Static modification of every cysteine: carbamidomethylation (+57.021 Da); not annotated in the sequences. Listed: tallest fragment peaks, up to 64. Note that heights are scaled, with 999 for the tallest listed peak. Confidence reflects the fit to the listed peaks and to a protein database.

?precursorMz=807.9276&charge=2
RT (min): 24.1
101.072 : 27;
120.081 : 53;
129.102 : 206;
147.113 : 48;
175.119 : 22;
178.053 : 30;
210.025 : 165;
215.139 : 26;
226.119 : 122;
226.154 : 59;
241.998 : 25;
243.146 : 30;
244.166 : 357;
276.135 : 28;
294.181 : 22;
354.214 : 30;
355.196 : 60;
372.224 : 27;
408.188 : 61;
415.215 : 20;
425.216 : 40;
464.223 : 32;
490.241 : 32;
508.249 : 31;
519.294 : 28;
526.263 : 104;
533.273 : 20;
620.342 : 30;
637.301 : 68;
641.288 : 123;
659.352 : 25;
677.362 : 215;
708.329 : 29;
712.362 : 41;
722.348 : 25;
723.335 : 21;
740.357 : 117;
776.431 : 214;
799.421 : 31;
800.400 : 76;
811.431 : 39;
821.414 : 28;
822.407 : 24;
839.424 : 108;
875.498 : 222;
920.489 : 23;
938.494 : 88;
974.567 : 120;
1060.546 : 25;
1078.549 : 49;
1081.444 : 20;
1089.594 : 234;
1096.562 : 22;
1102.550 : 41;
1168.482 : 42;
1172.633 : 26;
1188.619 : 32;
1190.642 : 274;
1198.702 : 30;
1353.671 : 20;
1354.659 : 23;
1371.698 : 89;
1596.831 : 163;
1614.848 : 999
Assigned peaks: 147.113 = y1; 244.166 = y2; 372.224 = y3; 519.294 = y4; 620.342 = y5; 677.362 = y6; 776.431 = y7; 875.498 = y8; 974.567 = y9; 1089.594 = y10; 1190.642 = y11; 425.216 = b4; 526.263 = b5; 641.288 = b6; 740.357 = b7; 839.424 = b8; 938.494 = b9; 1096.562 = b11; 1371.698 = b13; 129.102 = y1-H2O; 226.154 = y2-H2O; 354.214 = y3-H2O; 355.196 = y3-NH3; 659.352 = y6-H2O; 1172.633 = y11-H2O; 408.188 = b4-NH3; 508.249 = b5-H2O; 722.348 = b7-H2O; 723.335 = b7-NH3; 821.414 = b8-H2O; 822.407 = b8-NH3; 920.489 = b9-H2O; 1078.549 = b11-H2O; 1353.671 = b13-H2O; 1354.659 = b13-NH3; 712.362 = a7; 811.431 = a8; 799.421 = parent-NH3++; 1614.848 = parent; 226.119 = int(QP); 243.146 = int(NK); 276.135 = int(FQ); 101.072 = imm(Q); 120.081 = imm(F)
ID: (pyro)-QANKTDVVVGTFQPK (confidence 99%)
PTMs: cyclisation to pyroglutamate on the N-terminus
Molecular formula: C72H115N19O23
Calculated monoisotopic mass: 1613.8413 Da
Precursor mass error: -0.4 ppm
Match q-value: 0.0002
Source protein: Eukaryotic porin protein (ACA1_105930, L8GMR7)
Neutral mass: 1613.841 Da

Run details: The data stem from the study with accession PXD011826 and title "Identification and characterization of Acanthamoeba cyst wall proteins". The origin of the sample is Acanthamoeba castellanii str. Neff. Proteomic identification of cyst wall proteins of Acanthamoeba castellanii from purified mature cyst walls. Biological replicates were digested in solution or in gel with trypsin or chymotrypsin and analysed by LC-MS/MS to identify lectin families. The sample: strain: Neff; material: purified mature cyst walls. Enzyme: trypsin.